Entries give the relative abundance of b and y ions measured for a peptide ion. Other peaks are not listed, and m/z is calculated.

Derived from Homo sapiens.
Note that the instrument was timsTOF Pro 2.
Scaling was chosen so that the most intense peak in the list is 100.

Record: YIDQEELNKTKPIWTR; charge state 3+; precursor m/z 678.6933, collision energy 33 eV
276.1666 : 2 y2, 277.1547 : 17 b2, 336.6950 : 6 y5++, 392.1816 : 6 b3, 400.7425 : 8 y6++, 462.2459 : 4 y3, 515.3138 : 5 y8++, 520.2402 : 6 b4
572.3353 : 5 y9++, 575.3300 : 1 y4, 617.8011 : 3 b10++, 628.8773 : 4 y10++, 649.2828 : 4 b5, 672.3828 : 41 y5, 681.8486 : 3 b11++, 693.3986 : 9 y11++
730.3750 : 7 b12++, 757.9199 : 13 y12++, 778.3254 : 6 b6, 800.4777 : 12 y6, 821.9492 : 18 y13++, 879.4626 : 100 y14++, 879.9567 : 5 b14++, 891.4094 : 5 b7
901.5254 : 7 y7, 930.4805 : 2 b15++, 936.0047 : 17 y15++, 1005.4524 : 2 b8, 1029.6204 : 5 y8, 1133.5474 : 7 b9, 1143.6633 : 5 y9, 1234.5950 : 5 b10
1256.7473 : 3 y10, 1362.6899 : 2 b11, 1385.7899 : 1 y11

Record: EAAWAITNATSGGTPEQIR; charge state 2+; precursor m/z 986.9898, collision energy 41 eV
272.1241 : 55 b3, 288.2030 : 32 y2, 416.2616 : 22 y3, 458.2034 : 17 b4, 529.2405 : 63 b5, 642.3246 : 69 b6, 642.3569 : 100 y5, 743.3723 : 48 b7
743.4046 : 37 y6, 800.4261 : 52 y7, 857.4152 : 38 b8, 857.4476 : 33 y8, 928.4523 : 54 b9, 944.4796 : 59 y9, 1029.5000 : 66 b10, 1045.5272 : 48 y10
1116.5320 : 27 b11, 1116.5643 : 48 y11, 1173.5535 : 20 b12, 1230.5750 : 7 b13, 1230.6073 : 33 y12, 1331.6227 : 50 b14, 1331.6550 : 85 y13, 1444.7390 : 8 y14
1515.7761 : 18 y15

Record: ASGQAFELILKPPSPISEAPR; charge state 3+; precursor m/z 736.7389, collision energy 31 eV
344.1565 : 21 b4, 385.2138 : 25 y7++, 415.1936 : 27 b5, 472.2514 : 16 y4, 525.7825 : 100 y10++, 559.2834 : 18 y5, 562.2620 : 42 b6, 579.8295 : 21 b11++
589.8300 : 38 y11++, 628.3559 : 29 b12++, 646.3721 : 32 y12++, 672.3675 : 19 y6, 691.3046 : 28 b7, 702.9141 : 57 y13++, 759.4561 : 48 y14++, 768.9247 : 20 b15++
769.4203 : 18 y7, 804.3887 : 20 b8, 823.9774 : 44 y15++, 825.4667 : 27 b16++, 856.4523 : 15 y8, 897.5117 : 22 y16++, 917.4727 : 32 b9, 933.0302 : 32 y17++
933.5040 : 28 b18++, 953.5051 : 16 y9, 997.0595 : 29 y18++, 1017.5490 : 19 b20++, 1025.5702 : 21 y19++, 1030.5568 : 9 b10, 1050.5579 : 39 y10, 1158.6517 : 15 b11
1178.6528 : 7 y11

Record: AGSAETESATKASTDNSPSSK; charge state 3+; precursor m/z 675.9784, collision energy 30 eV
234.1448 : 52 y2, 416.1776 : 31 b5, 418.2296 : 31 y4, 461.7093 : 29 y9++, 517.2253 : 54 b6, 561.2753 : 26 y11++, 596.2780 : 45 b13++, 611.7991 : 58 y12++
619.3046 : 39 y6, 646.2679 : 27 b7, 647.3177 : 41 y13++, 690.8337 : 100 y14++, 734.3315 : 26 y7, 755.3550 : 60 y15++, 804.3370 : 24 b9, 805.8788 : 88 y16++
835.3792 : 37 y8, 870.4001 : 52 y17++, 905.3847 : 29 b10, 905.9187 : 38 y18++, 922.4113 : 30 y9, 949.4347 : 54 y19++, 977.9454 : 47 y20++, 993.4484 : 39 y10
1104.5167 : 14 b12, 1191.5488 : 29 b13, 1222.5909 : 42 y12, 1293.6281 : 10 y13

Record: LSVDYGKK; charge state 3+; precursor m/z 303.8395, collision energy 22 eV
201.1234 : 39 b2, 275.2078 : 46 y2, 332.2292 : 58 y3, 355.1976 : 100 y6++, 415.2187 : 36 b4, 495.2926 : 69 y4, 610.3195 : 94 y5, 709.3879 : 39 y6

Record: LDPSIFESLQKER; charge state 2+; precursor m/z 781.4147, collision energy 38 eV
304.1616 : 45 y2, 526.2871 : 35 b5, 560.3151 : 100 y4, 673.3992 : 68 y5, 760.4312 : 64 y6, 889.4738 : 99 y7, 1036.5422 : 28 y8, 1149.6262 : 71 y9

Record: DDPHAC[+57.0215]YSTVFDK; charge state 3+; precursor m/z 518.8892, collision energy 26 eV
231.0612 : 24 b2, 262.1397 : 9 y2, 305.1658 : 31 y5++, 348.6818 : 24 y6++, 409.2082 : 35 y3, 430.2134 : 38 y7++, 465.1729 : 26 b4, 473.6716 : 27 b8++
508.2766 : 77 y4, 524.1954 : 16 b9++, 536.2100 : 22 b5, 609.3243 : 52 y5, 614.2768 : 28 y10++, 662.8032 : 100 y11++, 696.2406 : 81 b6, 696.3563 : 40 y6
704.7773 : 13 b12++, 720.3167 : 16 y12++, 859.3040 : 12 b7, 859.4196 : 17 y7, 946.3359 : 23 b8, 1019.4503 : 15 y8, 1047.3837 : 14 b9, 1090.4874 : 12 y9
1227.5463 : 13 y10

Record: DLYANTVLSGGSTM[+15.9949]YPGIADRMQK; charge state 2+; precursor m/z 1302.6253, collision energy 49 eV
406.2119 : 100 y3, 463.2187 : 18 b4, 577.2617 : 56 b5, 678.3093 : 68 b6, 777.3777 : 42 b7, 890.4618 : 89 b8, 977.4938 : 35 b9, 1034.5153 : 58 b10
1091.5367 : 65 b11, 1279.6165 : 42 b13, 1589.7152 : 87 b15, 1627.7567 : 48 y15

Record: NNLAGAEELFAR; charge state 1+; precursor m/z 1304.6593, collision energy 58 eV
506.3085 : 50 y4, 635.3511 : 69 y5, 764.3937 : 54 y6, 799.3581 : 100 b8, 912.4421 : 31 b9, 1076.5735 : 12 y10, 1130.5476 : 14 b11

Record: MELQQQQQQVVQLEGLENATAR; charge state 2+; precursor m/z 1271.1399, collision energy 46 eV
347.2037 : 59 y3, 418.2408 : 73 y4, 532.2838 : 60 y5, 630.2916 : 42 b5, 661.3264 : 59 y6, 774.4105 : 29 y7, 831.4319 : 100 y8, 886.4088 : 42 b7
960.4745 : 19 y9, 1014.4673 : 49 b8, 1142.5259 : 42 b9, 1241.5944 : 20 b10, 1300.6855 : 9 y12, 1399.7540 : 52 y13

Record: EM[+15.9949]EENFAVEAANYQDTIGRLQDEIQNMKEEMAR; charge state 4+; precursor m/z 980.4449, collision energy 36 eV
277.0853 : 73 b2, 649.2134 : 86 b5, 796.2818 : 14 b6, 811.3691 : 100 y13++, 966.3873 : 68 b8, 1642.6689 : 51 b14

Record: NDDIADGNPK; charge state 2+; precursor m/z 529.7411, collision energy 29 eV
230.0771 : 9 b2, 244.1656 : 5 y2, 345.1041 : 15 b3, 358.2085 : 5 y3, 415.2299 : 18 y4, 458.1881 : 6 b4, 529.2253 : 5 b5, 530.2569 : 37 y5
601.2940 : 100 y6, 644.2522 : 6 b6, 701.2737 : 6 b7, 714.3781 : 21 y7, 815.3166 : 7 b8, 829.4050 : 23 y8, 912.3694 : 5 b9, 944.4319 : 11 y9